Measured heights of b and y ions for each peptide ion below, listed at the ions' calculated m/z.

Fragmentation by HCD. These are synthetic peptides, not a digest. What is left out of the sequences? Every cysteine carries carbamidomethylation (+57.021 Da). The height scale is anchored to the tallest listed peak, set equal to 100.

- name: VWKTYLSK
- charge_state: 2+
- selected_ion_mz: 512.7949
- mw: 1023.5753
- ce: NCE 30
Mass         rel. int.    annotation
======================================
147.113      13           y1
234.145      12           y2
286.155      34           b2
347.229      4            y3
370.221      6            y6^2+
414.250      2            b3
463.261      49           y7^2+
510.292      7            y4
515.298      2            b4
611.340      36           y5
739.435      100          y6
791.445      3            b6
878.477      2            b7
925.514      21           y7

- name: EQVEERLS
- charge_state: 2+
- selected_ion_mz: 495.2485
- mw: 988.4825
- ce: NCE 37
Mass         rel. int.    annotation
======================================
106.050      4            y1
219.134      2            y2
258.108      16           b2
357.177      2            b3
375.235      18           y3
386.185      2            b6^2+
504.278      55           y4
633.320      100          y5
732.389      84           y6
860.447      2            y7

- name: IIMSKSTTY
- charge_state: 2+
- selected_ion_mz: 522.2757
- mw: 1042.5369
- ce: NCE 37
Mass         rel. int.    annotation
======================================
182.081      42           y1
227.175      74           b2
283.129      27           y2
300.155      2            y5^2+
358.216      4            b3
384.177      5            y3
471.209      5            y4
599.304      45           y5
686.336      60           y6
817.376      100          y7
930.460      14           y8

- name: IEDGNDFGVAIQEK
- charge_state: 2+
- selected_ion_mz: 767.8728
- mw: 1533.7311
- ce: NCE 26
Mass         rel. int.    annotation
======================================
147.113      9            y1
243.134      64           b2
276.155      18           y2
358.161      18           b3
404.214      44           y3
415.182      4            b4
517.298      29           y4
529.225      7            b5
588.335      84           y5
644.252      15           b6
646.810      7            y12^2+
687.404      15           y6
711.331      11           y13^2+
744.425      90           y7
791.321      5            b7
848.342      3            b8
891.493      56           y8
947.411      7            b9
1006.520     37           y9
1018.448     7            b10
1120.563     14           y10
1131.532     4            b11
1177.585     30           y11
1259.590     2            b12
1292.612     100          y12
1388.633     2            b13
1421.654     14           y13